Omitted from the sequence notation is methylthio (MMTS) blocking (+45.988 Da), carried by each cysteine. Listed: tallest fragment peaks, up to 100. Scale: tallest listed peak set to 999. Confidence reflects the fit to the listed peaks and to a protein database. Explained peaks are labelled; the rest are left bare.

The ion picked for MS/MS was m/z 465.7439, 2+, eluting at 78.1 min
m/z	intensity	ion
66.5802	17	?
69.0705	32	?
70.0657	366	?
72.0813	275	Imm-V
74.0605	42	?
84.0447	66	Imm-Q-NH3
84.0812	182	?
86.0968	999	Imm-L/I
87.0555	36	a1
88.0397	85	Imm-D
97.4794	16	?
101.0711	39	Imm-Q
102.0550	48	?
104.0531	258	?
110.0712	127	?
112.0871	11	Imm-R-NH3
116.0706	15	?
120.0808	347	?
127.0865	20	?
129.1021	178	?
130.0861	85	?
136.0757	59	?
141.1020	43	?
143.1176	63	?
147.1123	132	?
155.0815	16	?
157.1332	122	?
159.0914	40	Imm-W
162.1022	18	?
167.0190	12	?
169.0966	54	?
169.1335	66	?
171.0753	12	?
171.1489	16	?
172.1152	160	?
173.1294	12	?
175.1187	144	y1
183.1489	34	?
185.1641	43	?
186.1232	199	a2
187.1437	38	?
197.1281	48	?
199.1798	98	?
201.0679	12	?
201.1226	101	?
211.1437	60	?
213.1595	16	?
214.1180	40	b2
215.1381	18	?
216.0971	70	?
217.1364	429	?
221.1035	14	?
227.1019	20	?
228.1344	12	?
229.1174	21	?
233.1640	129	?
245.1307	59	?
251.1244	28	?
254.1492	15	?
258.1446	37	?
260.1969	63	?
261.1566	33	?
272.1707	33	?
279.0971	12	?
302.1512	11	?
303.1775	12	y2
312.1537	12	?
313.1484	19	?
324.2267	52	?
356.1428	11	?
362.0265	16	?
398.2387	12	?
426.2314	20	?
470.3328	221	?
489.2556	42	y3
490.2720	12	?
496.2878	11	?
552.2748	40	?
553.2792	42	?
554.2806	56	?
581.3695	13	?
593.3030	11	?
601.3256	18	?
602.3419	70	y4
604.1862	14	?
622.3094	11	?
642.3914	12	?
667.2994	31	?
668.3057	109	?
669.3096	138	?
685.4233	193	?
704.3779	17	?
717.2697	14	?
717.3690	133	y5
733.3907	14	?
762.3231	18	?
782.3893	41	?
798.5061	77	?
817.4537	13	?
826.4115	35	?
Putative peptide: NVDLWQR
Probability correct: 98%
Next best: nothing close
PTMs: none
Calculated mass: 929.4719 Da
Precursor error: +1.4 ppm
Bonds covered: 5 of 6
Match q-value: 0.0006
Taxon: Saccharomyces cerevisiae
Measured neutral mass: 929.473 Da
Residues whose order the peaks leave open: N1-V2

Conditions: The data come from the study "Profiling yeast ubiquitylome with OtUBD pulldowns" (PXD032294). organism=Saccharomyces cerevisiae. Recorded for this sample: material: whole cell lysate, affinity pulldown eluate; medium: YPD; time: mid-exponential phase. Peptides were generated by digestion with trypsin. The measurements were made on Q Exactive.